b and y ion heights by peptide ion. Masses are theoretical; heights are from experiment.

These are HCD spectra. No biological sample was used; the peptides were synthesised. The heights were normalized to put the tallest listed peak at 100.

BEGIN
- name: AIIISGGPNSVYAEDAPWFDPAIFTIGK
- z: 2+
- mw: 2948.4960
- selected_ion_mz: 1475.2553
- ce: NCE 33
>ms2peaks
* 846.508 -> 100 <y8+>
* 565.334 -> 51 <y5+>
* 298.213 -> 50 <b3+>
* 1391.736 -> 36 <y12+>
* 185.128 -> 31 <b2+>
* 204.134 -> 24 <y2+>
* 418.266 -> 22 <y4+>
* 961.535 -> 20 <y9+>
* 678.419 -> 19 <y6+>
* 1462.773 -> 18 <y13+>
* 317.218 -> 18 <y3+>
* 1777.880 -> 9 <y16+>
* 1577.800 -> 7 <y14+>
* 147.113 -> 7 <y1+>
END

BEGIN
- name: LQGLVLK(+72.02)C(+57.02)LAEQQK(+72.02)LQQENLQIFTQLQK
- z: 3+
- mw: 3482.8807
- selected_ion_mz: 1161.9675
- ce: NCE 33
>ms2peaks
* 764.430 -> 100 <y6+>
* 299.171 -> 75 <b3+>
* 242.150 -> 62 <b2+>
* 388.255 -> 58 <y3+>
* 877.514 -> 55 <y7+>
* 617.362 -> 40 <y5+>
* 1361.742 -> 39 <y11+>
* 1232.700 -> 39 <y10+>
* 1005.573 -> 31 <y8+>
* 147.113 -> 30 <y1+>
* 275.171 -> 27 <y2+>
* 1118.657 -> 27 <y9+>
* 412.255 -> 24 <b4+>
* 824.524 -> 24 <b7+>
* 516.314 -> 20 <y4+>
* 511.324 -> 20 <b5+>
* 1617.859 -> 14 <y13+>
END

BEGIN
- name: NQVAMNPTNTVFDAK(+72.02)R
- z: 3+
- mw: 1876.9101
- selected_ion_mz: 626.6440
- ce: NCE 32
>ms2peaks
* 708.367 -> 100 <y5+>
* 243.109 -> 74 <b2+>
* 342.177 -> 29 <b3+>
* 561.299 -> 28 <y4+>
* 446.272 -> 25 <y3+>
* 1022.527 -> 25 <y8+>
* 175.119 -> 23 <y1+>
* 807.436 -> 21 <y6+>
* 413.214 -> 18 <b4+>
* 658.298 -> 18 <b6+>
* 908.484 -> 16 <y7+>
* 544.255 -> 12 <b5+>
* 404.222 -> 3 <y6++>
* 1071.489 -> 3 <b10+>
* 1220.627 -> 3 <y10+>
* 610.817 -> 3 <y10++>
* 375.235 -> 2 <y2+>
* 856.398 -> 2 <b8+>
* 882.441 -> 2 <y15++>
* 1123.574 -> 2 <y9+>
* 354.687 -> 1 <y5++>
* 667.839 -> 1 <y11++>
* 768.877 -> 1 <y13++>
END

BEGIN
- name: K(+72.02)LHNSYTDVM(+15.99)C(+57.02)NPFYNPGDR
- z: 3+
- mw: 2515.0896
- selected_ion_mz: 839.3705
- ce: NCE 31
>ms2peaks
* 175.119 -> 100 <y1+>
* 965.448 -> 85 <y8+>
* 483.227 -> 45 <y8++>
* 558.263 -> 45 <y5+>
* 1031.479 -> 35 <b8+>
* 516.243 -> 35 <b8++>
* 721.326 -> 31 <y6+>
* 1130.548 -> 26 <b9+>
* 1079.490 -> 19 <y9+>
* 868.395 -> 17 <y7+>
* 815.405 -> 13 <b6+>
* 314.207 -> 12 <b2+>
* 916.452 -> 12 <b7+>
* 347.167 -> 10 <y3+>
* 565.309 -> 9 <b4+>
* 290.146 -> 8 <y2+>
* 639.295 -> 6 <b10++>
* 1277.583 -> 5 <b10+>
* 458.730 -> 3 <b7++>
* 652.341 -> 3 <b5+>
* 434.701 -> 3 <y7++>
* 1036.946 -> 2 <b16++>
* 451.266 -> 2 <b3+>
* 851.353 -> 1 <y14++>
* 222.614 -> 1 <y4++>
END

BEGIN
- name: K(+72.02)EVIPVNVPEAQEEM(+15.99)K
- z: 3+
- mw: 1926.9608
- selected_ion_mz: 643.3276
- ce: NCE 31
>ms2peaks
* 977.424 -> 100 <y8+>
* 489.216 -> 79 <y8++>
* 542.318 -> 68 <b4+>
* 429.234 -> 57 <b3+>
* 852.483 -> 52 <b7+>
* 330.166 -> 31 <b2+>
* 751.329 -> 29 <y6+>
* 738.440 -> 28 <b6+>
* 639.371 -> 25 <b5+>
* 147.113 -> 20 <y1+>
* 294.148 -> 14 <y2+>
* 880.372 -> 12 <y7+>
* 320.189 -> 10 <b5++>
* 552.233 -> 10 <y4+>
* 680.292 -> 8 <y5+>
* 423.191 -> 6 <y3+>
* 951.551 -> 4 <b8+>
* 426.745 -> 4 <b7++>
* 645.306 -> 3 <y11++>
* 476.279 -> 2 <b8++>
* 538.750 -> 2 <y9++>
* 369.723 -> 2 <b6++>
* 589.327 -> 2 <b10++>
* 340.650 -> 1 <y5++>
* 271.663 -> 1 <b4++>
* 1190.536 -> 1 <y10+>
* 753.396 -> 1 <b13++>
* 1076.493 -> 1 <y9+>
END

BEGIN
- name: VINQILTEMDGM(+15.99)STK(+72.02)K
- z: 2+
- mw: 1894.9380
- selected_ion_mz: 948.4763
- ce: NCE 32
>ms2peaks
* 455.261 -> 100 <b4+>
* 535.309 -> 43 <y4+>
* 213.160 -> 38 <b2+>
* 147.113 -> 34 <y1+>
* 739.365 -> 32 <y6+>
* 1328.607 -> 28 <y11+>
* 1215.523 -> 21 <y10+>
* 568.345 -> 18 <b5+>
* 327.203 -> 15 <b3+>
* 1441.691 -> 11 <y12+>
* 347.229 -> 9 <y2+>
* 682.344 -> 7 <y5+>
* 985.433 -> 4 <y8+>
* 782.477 -> 3 <b7+>
* 1114.475 -> 3 <y9+>
* 875.424 -> 2 <b15++>
* 681.429 -> 2 <b6+>
END

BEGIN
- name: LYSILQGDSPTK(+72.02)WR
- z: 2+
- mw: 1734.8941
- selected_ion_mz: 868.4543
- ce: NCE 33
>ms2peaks
* 1018.495 -> 100 <y8+>
* 846.447 -> 92 <y6+>
* 1146.554 -> 84 <y9+>
* 1259.638 -> 69 <y10+>
* 364.187 -> 46 <b3+>
* 277.155 -> 40 <b2+>
* 759.415 -> 32 <y5+>
* 175.119 -> 22 <y1+>
* 1459.754 -> 21 <y12+>
* 961.474 -> 17 <y7+>
* 361.198 -> 14 <y2+>
* 1372.722 -> 11 <y11+>
* 477.271 -> 8 <b4+>
* 561.314 -> 6 <y3+>
* 662.362 -> 4 <y4+>
* 590.355 -> 2 <b5+>
END